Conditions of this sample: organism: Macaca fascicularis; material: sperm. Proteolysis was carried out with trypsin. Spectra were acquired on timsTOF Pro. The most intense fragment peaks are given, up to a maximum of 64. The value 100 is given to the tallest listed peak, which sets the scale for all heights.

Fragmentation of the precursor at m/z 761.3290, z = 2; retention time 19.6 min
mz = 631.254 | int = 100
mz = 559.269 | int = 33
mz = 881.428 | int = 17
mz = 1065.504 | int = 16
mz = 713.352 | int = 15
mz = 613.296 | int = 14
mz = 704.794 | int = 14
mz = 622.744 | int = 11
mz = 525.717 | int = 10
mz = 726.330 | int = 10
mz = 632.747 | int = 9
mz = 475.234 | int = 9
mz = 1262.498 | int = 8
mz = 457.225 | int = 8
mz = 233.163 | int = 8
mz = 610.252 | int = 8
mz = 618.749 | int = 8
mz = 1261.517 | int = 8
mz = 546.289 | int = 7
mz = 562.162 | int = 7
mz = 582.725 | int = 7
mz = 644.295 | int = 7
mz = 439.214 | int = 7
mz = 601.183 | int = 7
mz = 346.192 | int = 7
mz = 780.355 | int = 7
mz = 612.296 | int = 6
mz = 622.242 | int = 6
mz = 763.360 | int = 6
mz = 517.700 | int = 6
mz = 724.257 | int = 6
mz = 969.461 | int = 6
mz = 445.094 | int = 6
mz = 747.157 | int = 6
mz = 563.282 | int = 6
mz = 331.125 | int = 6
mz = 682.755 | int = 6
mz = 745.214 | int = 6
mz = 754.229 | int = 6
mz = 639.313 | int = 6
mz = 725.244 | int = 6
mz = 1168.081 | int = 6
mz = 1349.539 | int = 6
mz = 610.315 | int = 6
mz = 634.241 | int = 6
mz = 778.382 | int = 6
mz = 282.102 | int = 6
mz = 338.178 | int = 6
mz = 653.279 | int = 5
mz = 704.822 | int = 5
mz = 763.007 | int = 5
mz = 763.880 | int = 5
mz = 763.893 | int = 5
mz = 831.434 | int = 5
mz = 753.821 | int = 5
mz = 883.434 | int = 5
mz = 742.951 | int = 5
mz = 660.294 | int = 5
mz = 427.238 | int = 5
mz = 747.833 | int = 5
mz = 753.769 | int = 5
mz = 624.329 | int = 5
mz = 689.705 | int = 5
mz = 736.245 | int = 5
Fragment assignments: a2 = 233.163 | y2 = 338.178 | y3-H2O = 457.225 | y3 = 475.234 | y8 2+ = 582.725 | y4 = 612.296 | y9-H2O 2+ = 622.242 | y9-NH3 2+ = 622.744 | y9 2+ = 631.254 | y10 2+ = 704.794 | y5 = 726.330 | y9 = 1261.517
Top candidate: LFPDC(cam)YNHHYR
Match probability: 99%
Modified residues: carbamidomethylation on C5; Formula: C69H92N20O18S; Calculated mass: 1520.6619 Da; Explained intensity: 34%; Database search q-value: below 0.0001; Termini: one end was not made by the enzyme; Order taken from the database: D4-Y6, Y10-R11